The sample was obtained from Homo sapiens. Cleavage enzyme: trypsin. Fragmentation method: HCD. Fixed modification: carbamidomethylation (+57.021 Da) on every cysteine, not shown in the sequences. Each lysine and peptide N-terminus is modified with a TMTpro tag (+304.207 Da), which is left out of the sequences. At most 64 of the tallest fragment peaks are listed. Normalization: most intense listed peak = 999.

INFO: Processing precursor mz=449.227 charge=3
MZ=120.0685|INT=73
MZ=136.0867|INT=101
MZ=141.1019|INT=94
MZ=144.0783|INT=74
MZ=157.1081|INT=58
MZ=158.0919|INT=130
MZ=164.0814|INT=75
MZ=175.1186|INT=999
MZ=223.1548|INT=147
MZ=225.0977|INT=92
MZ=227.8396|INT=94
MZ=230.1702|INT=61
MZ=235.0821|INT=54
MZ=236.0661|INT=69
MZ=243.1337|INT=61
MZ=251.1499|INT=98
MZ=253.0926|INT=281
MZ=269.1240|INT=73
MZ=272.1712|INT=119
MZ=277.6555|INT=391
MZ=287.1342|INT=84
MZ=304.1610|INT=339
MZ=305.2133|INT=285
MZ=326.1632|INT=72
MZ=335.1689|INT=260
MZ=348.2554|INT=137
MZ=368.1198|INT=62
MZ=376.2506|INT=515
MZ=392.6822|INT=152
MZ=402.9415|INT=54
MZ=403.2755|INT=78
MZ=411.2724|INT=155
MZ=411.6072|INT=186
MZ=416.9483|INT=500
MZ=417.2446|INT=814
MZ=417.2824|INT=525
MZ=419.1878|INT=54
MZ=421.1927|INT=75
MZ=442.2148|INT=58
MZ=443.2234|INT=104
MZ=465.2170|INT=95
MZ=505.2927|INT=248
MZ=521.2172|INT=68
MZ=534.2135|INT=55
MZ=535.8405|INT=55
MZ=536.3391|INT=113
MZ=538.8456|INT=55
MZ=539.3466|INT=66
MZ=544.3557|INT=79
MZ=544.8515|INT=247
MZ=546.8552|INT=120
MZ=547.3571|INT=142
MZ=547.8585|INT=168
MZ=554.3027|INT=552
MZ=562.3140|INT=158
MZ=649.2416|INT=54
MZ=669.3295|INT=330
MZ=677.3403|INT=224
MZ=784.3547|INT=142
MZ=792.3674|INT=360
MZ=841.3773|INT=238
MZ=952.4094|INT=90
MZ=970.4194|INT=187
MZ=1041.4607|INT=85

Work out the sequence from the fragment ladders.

Given a precursor m/z of 449.227 and a charge of 3+, the neutral mass equals 1344.659 Da.

y ions in order from the C-terminus, measured from water plus a proton (19.018):
y1 175.1186: +156.1008 = R
y2 304.1610: +129.0424 = E
y3 417.2446: +113.0836 = L/I
y4 554.3027: +137.0581 = H
y5 669.3295: +115.0268 = D
y6 784.3547: +115.0252 = perhaps D
y7 841.3773: +57.0226 = G
y8 970.4194: +129.0421 = E
From: last y ion; to: whole peptide (MH+); difference: 375.25 = A with the terminal +304.21

Stepping through the b ions from the N-terminus, beginning from a proton (1.007):
b1 376.2506: +375.2433 = A with the terminal +304.21
b2 505.2927: +129.0421 = E
b3 562.3140: +57.0213 = G
b4 677.3403: +115.0263 = perhaps D
b5 792.3674: +115.0271 = D

Sequence with mass gaps: AEG[115.0263]DHLER. L = Leu or Ile.

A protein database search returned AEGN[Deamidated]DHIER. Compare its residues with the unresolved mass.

- N[Deamidated]: calculated 115.027, observed 115.0263
Total: 1344.659 Da calculated, 1344.659 Da from the precursor.

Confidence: secure, 99%
Fragment ions:
ion	m/z
y1	175.1186
y2	304.1610
y3	417.2446
y4	554.3027
y4^2+	277.6555
y5	669.3295
y5^2+	335.1689
y6	784.3547
y6^2+	392.6822
y7	841.3773
y7^2+	421.1927
y8	970.4194
b1	376.2506
b2	505.2927
b3	562.3140
b4	677.3403
b5	792.3674
b6^2+	465.2170
y1-H2O	157.1081
y1-NH3	158.0919
y2-NH3	287.1342
y5-H2O^2+	326.1632
y8-H2O	952.4094
a1	348.2554
parent-H2O^3+	443.2234
internal-HI-CO	223.1548
internal-DH-CO	225.0977
internal-IE	243.1337
internal-HI	251.1499
internal-DH	253.0926
internal-N[Deamidated]DH	368.1198
tag ion	305.2133